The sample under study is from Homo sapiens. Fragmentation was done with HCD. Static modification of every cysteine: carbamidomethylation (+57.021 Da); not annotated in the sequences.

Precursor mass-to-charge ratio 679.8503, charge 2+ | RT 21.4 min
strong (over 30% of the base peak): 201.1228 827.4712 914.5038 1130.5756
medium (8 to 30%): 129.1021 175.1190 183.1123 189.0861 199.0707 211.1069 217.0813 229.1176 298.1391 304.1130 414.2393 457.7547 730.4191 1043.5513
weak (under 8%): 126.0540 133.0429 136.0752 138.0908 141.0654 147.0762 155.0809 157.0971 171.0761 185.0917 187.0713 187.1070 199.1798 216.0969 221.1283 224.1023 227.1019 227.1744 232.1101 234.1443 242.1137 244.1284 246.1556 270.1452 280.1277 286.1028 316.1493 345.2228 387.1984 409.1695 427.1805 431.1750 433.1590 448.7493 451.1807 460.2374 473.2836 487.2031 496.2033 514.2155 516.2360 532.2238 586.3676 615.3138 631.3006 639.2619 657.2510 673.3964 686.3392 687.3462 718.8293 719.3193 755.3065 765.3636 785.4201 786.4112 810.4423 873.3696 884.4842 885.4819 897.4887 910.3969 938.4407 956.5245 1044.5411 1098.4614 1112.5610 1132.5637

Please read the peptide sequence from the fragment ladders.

The precursor m/z of 679.8503 at charge 2+ translates to a neutral mass of 1357.686 Da.

Start at 19.018 (water plus a proton) and follow the y series from the C-terminus:
y1 175.1190: +156.1012 = R
y2 246.1556: +71.0366 = A
y3 345.2228: +99.0672 = V
y4 473.2836: +128.0608 = Q
y5 586.3676: +113.0840 = L/I
y6 673.3964: +87.0288 = S
y7 730.4191: +57.0227 = G
y8 827.4712: +97.0521 = P
y9 914.5038: +87.0326 = S
y10 1043.5513: +129.0475 = E
y11 1130.5756: +87.0243 = S
Step from the last y ion to MH+: 228.12 = possibly D + L/I, or E + V (order not shown)

The b-ion series, read from the N-terminus, with a start of 1.007 (one proton):
b2 229.1176: +228.1103 = possibly D + L/I, or E + V, or M + P (order not shown)
b3 316.1493: +87.0317 = S
b5 532.2238: +216.0745 = possibly D + T, or E + S (order not shown)

Partial sequence: {228.1103}SESPGSLQVAR. L stands for leucine or isoleucine, which have the same mass.

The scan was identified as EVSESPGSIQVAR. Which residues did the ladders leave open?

- EV: calculated 228.111, observed 228.1103
Peptide mass: 1357.684 Da (calculated).

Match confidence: 99%
Fragment matches:
155.0809,int(PG)
157.0971,int(SP-CO)
175.1190,y_1
185.0917,int(SP)
187.1070,int(VS)
189.0861,int(SE-CO)
199.0707,int(SE-H2O)
201.1228,a_2
211.1069,b_2-H2O
217.0813,int(SE)
224.1023,int(SPG-H2O)
229.1176,b_2
242.1137,int(SPG)
246.1556,y_2
286.1028,int(SES-H2O)
298.1391,b_3-H2O
304.1130,int(SES)
316.1493,b_3
345.2228,y_3
414.2393,y_8++
427.1805,b_4-H2O
448.7493,y_9-H2O++
457.7547,y_9++
473.2836,y_4
514.2155,b_5-H2O
532.2238,b_5
586.3676,y_5
673.3964,y_6
730.4191,y_7
810.4423,y_8-NH3
827.4712,y_8
914.5038,y_9
1043.5513,y_10
1112.5610,y_11-H2O
1130.5756,y_11